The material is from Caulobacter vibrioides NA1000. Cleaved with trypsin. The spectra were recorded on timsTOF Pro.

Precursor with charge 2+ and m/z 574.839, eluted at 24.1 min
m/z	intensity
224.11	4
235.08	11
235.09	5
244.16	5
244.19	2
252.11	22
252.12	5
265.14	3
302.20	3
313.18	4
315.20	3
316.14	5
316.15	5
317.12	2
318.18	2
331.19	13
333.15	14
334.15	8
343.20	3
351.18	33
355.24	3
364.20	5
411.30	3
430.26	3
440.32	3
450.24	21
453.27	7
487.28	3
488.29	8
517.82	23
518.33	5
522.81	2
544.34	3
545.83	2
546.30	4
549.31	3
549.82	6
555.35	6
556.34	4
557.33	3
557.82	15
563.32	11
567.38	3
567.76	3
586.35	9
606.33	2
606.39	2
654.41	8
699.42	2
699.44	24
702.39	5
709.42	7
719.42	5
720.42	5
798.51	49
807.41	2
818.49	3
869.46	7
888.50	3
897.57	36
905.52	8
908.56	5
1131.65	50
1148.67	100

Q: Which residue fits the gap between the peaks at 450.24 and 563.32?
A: The residue mass of leucine or isoleucine (L/I) is 113.08, which matches the gap of 113.08.

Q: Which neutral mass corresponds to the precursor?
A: The m/z less the proton mass (1.00728), all multiplied by 2, is 1147.663 Da.

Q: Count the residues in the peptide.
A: Residues: 11.

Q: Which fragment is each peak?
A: b2-NH3 at 235.08 | y2 at 244.16 | b2 at 252.11 | y3-H2O at 313.18 | y3 at 331.19 | b3-NH3 at 334.15 | int VGVS at 343.20 | b3 at 351.18 | y4 at 430.26 | b4 at 450.24 | b9^2+ at 453.27 | y5 at 487.28 | y10^2+ at 517.82 | b5-NH3 at 546.30 | b5 at 563.32 | y6 at 586.35 | y7 at 699.44 | b7-NH3 at 702.39 | b7 at 719.42 | y8 at 798.51 | b8 at 818.49 | b9-NH3 at 888.50 | y9 at 897.57 | b9 at 905.52 | prec at 1148.67

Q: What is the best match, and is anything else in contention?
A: NHVVIVGVSPK, probability 0.99

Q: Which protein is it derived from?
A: PDZ domain family protein (CCNA_00150, A0A0H3C2W3), residues 243 to 253.

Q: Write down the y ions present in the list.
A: y2, y3, y4, y5, y6, y7, y8, y9 and y10.

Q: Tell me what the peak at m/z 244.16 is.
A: The signal at m/z 244.16 corresponds to y2, namely the last 2 residues (PK), charge 1+.